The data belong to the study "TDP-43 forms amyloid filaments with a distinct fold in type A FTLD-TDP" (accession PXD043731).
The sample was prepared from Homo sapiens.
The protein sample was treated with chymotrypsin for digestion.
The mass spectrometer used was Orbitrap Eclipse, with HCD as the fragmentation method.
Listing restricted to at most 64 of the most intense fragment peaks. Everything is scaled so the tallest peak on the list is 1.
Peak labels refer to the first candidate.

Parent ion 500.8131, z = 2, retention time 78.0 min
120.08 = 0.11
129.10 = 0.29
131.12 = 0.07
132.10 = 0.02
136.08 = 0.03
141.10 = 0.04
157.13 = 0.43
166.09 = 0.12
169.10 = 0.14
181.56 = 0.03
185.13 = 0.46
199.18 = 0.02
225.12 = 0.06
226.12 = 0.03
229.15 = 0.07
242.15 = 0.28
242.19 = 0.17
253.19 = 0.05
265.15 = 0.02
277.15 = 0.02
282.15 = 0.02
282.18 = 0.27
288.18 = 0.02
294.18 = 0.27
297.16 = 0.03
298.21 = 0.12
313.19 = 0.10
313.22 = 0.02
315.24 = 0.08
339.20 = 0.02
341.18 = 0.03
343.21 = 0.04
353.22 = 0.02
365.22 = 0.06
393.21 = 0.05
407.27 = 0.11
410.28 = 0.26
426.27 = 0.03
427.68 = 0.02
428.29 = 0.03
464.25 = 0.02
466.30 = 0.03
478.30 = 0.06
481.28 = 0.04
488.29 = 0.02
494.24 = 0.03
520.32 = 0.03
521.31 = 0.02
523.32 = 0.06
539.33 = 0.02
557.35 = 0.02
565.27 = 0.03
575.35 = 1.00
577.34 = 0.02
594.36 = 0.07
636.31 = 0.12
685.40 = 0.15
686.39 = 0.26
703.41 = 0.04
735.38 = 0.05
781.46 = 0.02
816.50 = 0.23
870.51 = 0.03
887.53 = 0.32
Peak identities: 166.09 (y1 +F), 294.18 (y2 +K), 407.27 (y3 +L), 478.30 (y4 +A), 575.35 (y5 +P), 288.18 (y5^2), 703.41 (y6 +Q), 816.50 (y7 +L), 887.53 (y8 +A), 185.13 (b2 +IA), 298.21 (b3 +L), 426.27 (b4 +Q), 523.32 (b5 +P), 594.36 (b6 +A), 277.15 (y2-17), 686.39 (y6-17), 870.51 (y8-17), 577.34 (b6-17), 157.13 (a2), 141.10 (internal PA-28), 169.10 (internal PA), 226.12 (internal QP), 242.15 (internal LQ), 242.19 (internal LK), 282.18 (internal PAL), 297.16 (internal QPA), 313.19 (internal ALQ), 313.22 (internal ALK), 339.20 (internal LQP), 410.28 (internal PALK), 120.08 (Imm-F)
Top hit: IALQPALKF
Confidence in the match: 0.99
Modifications: none
Elemental formula: C49H81N11O11
Theoretical neutral mass: 999.6117 Da
Precursor error: -0.1 ppm
Matched intensity: 76%
Bonds covered: 8 of 8
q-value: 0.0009
Organism: Homo sapiens
Observed mass: 999.612 Da
Order not shown by the fragments: none